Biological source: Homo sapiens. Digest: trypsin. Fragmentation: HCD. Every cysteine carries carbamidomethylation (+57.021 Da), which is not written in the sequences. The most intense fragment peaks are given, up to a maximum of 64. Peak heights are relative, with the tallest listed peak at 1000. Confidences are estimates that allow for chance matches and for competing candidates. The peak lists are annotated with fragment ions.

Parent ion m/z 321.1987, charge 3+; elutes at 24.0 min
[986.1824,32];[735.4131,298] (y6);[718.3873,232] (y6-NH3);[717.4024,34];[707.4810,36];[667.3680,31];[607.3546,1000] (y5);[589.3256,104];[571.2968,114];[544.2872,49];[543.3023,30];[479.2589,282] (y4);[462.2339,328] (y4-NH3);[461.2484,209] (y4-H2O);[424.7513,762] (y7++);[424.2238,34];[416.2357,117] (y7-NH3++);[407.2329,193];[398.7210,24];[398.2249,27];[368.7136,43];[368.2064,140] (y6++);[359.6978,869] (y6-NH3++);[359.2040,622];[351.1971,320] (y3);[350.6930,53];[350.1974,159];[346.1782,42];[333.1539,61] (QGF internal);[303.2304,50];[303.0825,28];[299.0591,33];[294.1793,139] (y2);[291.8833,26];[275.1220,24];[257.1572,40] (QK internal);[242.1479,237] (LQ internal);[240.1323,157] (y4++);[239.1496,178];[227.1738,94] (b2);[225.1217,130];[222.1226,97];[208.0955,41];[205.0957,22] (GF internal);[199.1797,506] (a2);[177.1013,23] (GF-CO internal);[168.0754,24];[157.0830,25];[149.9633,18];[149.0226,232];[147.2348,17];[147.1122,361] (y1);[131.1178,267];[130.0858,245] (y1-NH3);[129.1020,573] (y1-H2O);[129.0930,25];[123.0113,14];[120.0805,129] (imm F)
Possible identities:
1. ILQKQGFK - confident, 99%
Modified residues: none; Monoisotopic mass: 960.5757 Da; Mass error: -1.4 ppm; Intensity explained: 71%; Bond coverage: 7 of 7; From protein: Dihydrolipoyl dehydrogenase, mitochondrial (DLD, P09622); Organism: Homo sapiens; Precursor neutral mass: 960.574 Da; Residues the ladder does not order: none